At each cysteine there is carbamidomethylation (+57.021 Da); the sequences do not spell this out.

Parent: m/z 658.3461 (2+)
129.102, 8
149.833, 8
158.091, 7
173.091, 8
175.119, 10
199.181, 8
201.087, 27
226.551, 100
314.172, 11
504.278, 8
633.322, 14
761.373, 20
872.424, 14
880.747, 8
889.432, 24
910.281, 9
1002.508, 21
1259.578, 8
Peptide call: AEILQQESIER
Confidence in the match: confident, 99%
Mods: none
Elemental formula: C55H94N16O21
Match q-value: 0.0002
Precursor neutral mass: 1314.678 Da
Stretches of unproven order: A1-E2, S8-E10
Fragment annotation: 158.091: y1-NH3 | 173.091: a2 | 175.119: y1 | 201.087: b2 | 314.172: b3 | 504.278: y4 | 633.322: y5 | 761.373: y6 | 889.432: y7

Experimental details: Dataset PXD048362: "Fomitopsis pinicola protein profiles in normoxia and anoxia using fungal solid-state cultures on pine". Taxonomy: Fomitopsis pinicola. Proteolytic enzyme: trypsin. Instrument = Orbitrap Exploris 480.